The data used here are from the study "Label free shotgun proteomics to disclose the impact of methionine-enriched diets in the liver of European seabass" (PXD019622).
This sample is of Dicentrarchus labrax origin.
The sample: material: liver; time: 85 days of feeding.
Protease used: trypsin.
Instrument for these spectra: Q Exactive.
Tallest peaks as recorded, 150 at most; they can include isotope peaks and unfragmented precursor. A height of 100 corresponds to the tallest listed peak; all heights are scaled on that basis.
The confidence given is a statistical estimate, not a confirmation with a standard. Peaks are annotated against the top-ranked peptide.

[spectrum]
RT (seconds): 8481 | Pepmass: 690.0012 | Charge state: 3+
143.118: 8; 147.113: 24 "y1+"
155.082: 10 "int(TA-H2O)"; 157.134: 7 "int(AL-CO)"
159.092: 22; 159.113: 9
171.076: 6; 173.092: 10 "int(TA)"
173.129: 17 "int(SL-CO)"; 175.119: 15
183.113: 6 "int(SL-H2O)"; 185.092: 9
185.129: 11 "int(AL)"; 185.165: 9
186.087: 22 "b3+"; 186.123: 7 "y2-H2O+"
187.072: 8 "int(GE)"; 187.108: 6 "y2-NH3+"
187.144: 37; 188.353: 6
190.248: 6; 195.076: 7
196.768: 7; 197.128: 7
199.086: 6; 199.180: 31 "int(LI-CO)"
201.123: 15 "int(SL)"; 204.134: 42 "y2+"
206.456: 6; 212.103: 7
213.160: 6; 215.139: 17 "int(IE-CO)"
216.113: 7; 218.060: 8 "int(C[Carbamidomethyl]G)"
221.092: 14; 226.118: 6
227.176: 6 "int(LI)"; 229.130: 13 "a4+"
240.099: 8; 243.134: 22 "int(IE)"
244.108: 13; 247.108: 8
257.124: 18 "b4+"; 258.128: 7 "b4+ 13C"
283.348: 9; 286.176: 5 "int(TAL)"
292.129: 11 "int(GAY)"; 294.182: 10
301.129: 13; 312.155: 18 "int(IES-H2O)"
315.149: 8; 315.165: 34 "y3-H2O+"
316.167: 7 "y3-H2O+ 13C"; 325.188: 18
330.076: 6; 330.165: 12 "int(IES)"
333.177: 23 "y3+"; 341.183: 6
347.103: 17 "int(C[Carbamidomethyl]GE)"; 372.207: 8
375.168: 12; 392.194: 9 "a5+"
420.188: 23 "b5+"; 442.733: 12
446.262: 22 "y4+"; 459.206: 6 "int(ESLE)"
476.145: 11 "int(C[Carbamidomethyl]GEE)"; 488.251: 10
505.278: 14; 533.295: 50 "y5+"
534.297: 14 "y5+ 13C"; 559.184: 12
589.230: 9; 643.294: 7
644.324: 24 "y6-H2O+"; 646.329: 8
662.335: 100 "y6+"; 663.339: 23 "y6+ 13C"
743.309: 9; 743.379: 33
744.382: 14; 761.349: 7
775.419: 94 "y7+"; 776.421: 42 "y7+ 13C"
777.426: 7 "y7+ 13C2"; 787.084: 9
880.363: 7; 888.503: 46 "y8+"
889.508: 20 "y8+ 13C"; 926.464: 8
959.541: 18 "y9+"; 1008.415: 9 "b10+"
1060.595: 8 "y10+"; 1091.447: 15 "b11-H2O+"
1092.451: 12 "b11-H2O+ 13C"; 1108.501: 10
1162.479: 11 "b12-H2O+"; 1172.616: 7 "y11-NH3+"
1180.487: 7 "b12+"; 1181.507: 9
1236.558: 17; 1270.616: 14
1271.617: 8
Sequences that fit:
1. GAGAYIC[Carbamidomethyl]GEETALIESLEGK (very high, 99%)
Calculated mass: 2066.9830 Da
Precursor error: -0.6 ppm
Intensity explained: 65%
Bonds covered: 13 of 19
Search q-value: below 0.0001
Observed mass: 2066.982 Da